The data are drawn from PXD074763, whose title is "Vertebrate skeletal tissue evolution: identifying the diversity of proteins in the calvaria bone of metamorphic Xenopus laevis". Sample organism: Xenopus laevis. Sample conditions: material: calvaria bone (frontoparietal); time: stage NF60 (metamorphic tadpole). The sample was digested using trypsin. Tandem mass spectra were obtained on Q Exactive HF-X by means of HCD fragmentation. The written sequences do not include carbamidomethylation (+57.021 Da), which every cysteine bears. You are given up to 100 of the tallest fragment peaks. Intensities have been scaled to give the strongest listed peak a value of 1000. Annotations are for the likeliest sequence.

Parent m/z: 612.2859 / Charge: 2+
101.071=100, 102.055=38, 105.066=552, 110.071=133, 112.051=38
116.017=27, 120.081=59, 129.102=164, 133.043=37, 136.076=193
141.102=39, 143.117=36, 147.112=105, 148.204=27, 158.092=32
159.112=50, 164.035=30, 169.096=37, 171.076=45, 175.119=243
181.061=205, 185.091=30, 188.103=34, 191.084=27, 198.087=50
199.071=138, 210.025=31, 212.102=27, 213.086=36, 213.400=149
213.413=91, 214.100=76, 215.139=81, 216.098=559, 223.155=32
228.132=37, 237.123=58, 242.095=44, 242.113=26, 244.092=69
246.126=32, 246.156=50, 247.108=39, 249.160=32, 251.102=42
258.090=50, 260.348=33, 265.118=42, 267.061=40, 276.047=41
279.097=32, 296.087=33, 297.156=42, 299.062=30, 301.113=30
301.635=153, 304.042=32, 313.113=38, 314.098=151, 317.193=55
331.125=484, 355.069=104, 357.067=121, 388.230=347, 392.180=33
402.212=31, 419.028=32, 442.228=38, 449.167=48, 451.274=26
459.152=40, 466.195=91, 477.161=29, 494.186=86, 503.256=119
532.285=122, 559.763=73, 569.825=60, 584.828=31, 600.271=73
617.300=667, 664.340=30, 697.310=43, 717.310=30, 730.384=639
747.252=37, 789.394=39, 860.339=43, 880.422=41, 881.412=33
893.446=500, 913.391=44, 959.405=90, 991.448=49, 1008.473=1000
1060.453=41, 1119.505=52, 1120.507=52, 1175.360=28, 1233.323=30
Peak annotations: 101.071 Q immonium, 136.076 Y immonium, 158.092 y1-NH3, 175.119 y1, 188.103 a2, 198.087 b2-H2O, 199.071 b2-NH3, 216.098 b2, 228.132 internal IN, 244.092 internal QD, 246.156 y2, 251.102 internal DY-CO, 279.097 internal DY, 301.113 internal NDA, 313.113 b3-H2O, 314.098 b3-NH3, 317.193 y3, 331.125 b3, 388.230 y4, 392.180 internal DYI, 466.195 a4, 477.161 b4-NH3, 494.186 b4, 503.256 y5, 559.763 y10-H2O^2+, 600.271 y6-NH3, 617.300 y6, 730.384 y7, 893.446 y8, 991.448 y9-NH3, 1008.473 y9, 1119.505 y10-NH3, 1120.507 y10-NH3 isotope
Top candidate: SQDYINDAAAR
Est. probability: 0.99
Alternative assignments: -
Monoisotopic mass: 1222.5578 Da; Error: -0.5 ppm; Backbone bonds with an ion: 9 of 10; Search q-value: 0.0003; From protein: Matrilin-1 (matn1.L, Q7SYT5); Protein positions: 381-391; Measured neutral mass: 1222.557 Da